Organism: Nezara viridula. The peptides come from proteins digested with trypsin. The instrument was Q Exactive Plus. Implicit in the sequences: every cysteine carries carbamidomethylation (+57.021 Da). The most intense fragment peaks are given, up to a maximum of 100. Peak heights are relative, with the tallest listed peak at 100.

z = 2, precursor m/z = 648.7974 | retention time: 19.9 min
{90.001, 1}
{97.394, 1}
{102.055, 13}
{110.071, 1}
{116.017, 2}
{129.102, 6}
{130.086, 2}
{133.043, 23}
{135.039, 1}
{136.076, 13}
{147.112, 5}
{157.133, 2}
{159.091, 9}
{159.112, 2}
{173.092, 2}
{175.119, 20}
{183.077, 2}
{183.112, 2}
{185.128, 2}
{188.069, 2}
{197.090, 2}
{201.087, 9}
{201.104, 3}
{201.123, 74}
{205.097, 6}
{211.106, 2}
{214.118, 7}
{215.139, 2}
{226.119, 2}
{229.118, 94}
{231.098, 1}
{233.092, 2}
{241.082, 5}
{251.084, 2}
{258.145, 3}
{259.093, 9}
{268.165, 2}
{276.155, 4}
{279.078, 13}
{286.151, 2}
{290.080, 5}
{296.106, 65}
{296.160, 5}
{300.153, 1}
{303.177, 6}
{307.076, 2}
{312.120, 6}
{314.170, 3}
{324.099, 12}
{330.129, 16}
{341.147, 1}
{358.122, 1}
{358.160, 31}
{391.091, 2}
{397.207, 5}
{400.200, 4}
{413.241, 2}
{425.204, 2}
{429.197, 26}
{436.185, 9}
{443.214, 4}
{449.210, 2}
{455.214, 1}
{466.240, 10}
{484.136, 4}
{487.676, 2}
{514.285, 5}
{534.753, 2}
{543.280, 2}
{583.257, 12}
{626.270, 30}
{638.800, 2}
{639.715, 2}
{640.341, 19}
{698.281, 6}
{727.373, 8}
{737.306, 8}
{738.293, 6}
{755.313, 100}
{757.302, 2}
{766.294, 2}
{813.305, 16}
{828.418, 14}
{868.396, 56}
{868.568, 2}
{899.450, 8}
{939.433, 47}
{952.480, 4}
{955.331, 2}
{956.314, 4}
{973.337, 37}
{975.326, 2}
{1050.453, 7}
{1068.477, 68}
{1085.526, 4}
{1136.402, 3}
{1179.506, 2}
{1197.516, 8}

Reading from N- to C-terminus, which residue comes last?
Arginine, written R.

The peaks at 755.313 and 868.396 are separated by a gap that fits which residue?
The gap comes to 113.083. The residue that fits is leucine or isoleucine (L/I), residue mass 113.084.

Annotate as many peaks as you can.
y1 +R at 175.119, y2 +Q at 303.177, y3 +Y at 466.240, y4 +C at 626.270, y5 +E at 755.313, y6 +I at 868.396, y7 +A at 939.433, y8 +E at 1068.477, y9 +E at 1197.516, b2 +VE at 229.118, b3 +E at 358.160, b4 +A at 429.197, y2-NH3 at 286.151, y3-NH3 at 449.210, y5-H2O at 737.306, y5-NH3 at 738.293, y9-H2O at 1179.506, b2-H2O at 211.106, a2 at 201.123, internal AI-CO at 157.133, internal EA-CO at 173.092, internal EA-H2O at 183.077, internal AI at 185.128, internal EA at 201.087, internal EE-CO at 231.098, internal EE-H2O at 241.082, internal EE at 259.093, internal EC at 290.080, internal CY-CO at 296.106, internal EAI-H2O at 296.160, internal EEA-H2O at 312.120, internal EAI at 314.170, internal CY at 324.099, internal EEA at 330.129, internal EEAI at 443.214, immonium E at 102.055, immonium C(cam) at 133.043, immonium Y at 136.076

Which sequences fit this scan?
VEEAIECYQR - almost certain

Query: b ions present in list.
b2, b3 and b4.

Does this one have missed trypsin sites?
No.

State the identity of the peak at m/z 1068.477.
That's y8 at m/z 1068.477, in other words the last 8 residues (EAIECYQR), charge 1+.

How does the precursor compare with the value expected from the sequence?
Since the calculated m/z is 648.7981, the error works out to -1.0 ppm.